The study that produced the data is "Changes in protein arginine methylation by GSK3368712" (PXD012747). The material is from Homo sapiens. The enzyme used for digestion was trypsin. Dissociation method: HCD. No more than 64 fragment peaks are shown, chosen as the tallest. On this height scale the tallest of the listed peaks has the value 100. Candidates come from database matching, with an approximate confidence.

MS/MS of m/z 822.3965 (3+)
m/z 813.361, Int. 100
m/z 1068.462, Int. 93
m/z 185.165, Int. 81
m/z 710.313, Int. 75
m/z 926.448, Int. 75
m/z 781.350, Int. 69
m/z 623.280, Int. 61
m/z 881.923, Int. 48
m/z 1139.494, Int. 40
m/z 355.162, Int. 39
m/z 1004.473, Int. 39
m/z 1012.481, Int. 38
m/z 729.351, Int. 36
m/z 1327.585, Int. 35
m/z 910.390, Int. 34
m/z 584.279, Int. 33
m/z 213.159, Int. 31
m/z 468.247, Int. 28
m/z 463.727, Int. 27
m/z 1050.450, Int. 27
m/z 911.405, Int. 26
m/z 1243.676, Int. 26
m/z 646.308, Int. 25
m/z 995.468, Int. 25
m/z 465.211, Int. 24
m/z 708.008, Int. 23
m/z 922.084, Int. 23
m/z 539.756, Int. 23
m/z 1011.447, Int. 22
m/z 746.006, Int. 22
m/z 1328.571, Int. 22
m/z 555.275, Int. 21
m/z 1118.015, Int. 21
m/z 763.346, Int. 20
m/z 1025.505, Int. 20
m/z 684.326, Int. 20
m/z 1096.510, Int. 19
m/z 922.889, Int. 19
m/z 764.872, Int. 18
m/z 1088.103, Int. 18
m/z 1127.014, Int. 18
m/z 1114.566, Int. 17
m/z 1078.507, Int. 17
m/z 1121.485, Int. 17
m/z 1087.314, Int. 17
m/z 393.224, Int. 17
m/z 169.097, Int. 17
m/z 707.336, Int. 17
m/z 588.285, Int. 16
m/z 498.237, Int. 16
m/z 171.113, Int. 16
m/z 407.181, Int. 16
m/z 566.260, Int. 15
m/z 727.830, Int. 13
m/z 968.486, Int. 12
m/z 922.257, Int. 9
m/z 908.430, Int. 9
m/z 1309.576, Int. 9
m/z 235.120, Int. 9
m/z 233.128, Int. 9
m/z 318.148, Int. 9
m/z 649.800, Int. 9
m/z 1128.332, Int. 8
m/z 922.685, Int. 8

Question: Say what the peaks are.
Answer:
y4 465.211
y5 +T 566.260
y6 +G 623.280
y7 +S 710.313
y8 +A 781.350
y9 +E 910.390
y10 +T 1011.447
y11 +G 1068.462
y12 +A 1139.494
y14 +ST 1327.585
y23(2+) 1127.014
b2 +VI 213.159
b10 1025.505
y8-H2O 763.346
y11-H2O 1050.450
y12-H2O 1121.485
y14-H2O 1309.576
y23-H2O(2+) 1118.015
a2 185.165
int. PA 169.097
int. PAAD 355.162
int. PAADL 468.247
int. PAADLS 555.275

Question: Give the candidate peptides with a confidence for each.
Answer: VIPAADLSEQ(deam)ISTAGTEASGTGNM(ox)K
How sure: 85%

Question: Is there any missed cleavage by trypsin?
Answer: No site was missed.

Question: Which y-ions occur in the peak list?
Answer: y4, y5, y6, y7, y8, y9, y10, y11, y12, y14 and y23.